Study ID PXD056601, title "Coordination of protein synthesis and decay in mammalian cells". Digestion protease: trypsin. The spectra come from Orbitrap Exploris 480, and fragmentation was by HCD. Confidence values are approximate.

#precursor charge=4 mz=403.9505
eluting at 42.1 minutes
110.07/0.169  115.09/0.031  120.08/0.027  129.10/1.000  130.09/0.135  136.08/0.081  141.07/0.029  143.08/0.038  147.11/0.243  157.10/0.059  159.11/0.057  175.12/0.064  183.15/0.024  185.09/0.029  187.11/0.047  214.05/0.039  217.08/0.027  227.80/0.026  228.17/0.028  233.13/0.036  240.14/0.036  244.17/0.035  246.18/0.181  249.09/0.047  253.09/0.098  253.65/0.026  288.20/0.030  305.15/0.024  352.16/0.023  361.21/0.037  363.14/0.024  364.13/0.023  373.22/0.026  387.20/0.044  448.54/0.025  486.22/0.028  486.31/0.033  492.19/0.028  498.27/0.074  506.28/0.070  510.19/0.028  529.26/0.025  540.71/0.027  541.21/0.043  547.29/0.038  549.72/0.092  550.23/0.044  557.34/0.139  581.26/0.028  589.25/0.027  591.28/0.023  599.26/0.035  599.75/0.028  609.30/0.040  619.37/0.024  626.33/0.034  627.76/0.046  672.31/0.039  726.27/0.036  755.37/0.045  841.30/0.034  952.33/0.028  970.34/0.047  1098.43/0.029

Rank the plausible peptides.
LGVKEDSEEQHDVK (near certain, 99%)

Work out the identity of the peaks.
110.07  Imm-H
129.10  y1-H2O
130.09  y1-NH3
147.11  y1
228.17  y2-H2O
246.18  y2
305.15  y5-NH3^2+
352.16  internal HDV
361.21  y3
448.54  y11^3+
486.22  y8^2+
498.27  y4
510.19  internal EQHD
599.26  y10-H2O^2+
599.75  y10-NH3^2+
609.30  y5-NH3
626.33  y5
672.31  y11^2+
755.37  y6

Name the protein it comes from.
Homeobox protein Rhox5 (Rhox5, P52651), residues 16 to 29.

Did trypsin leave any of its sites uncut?
1 left uncut: after K4.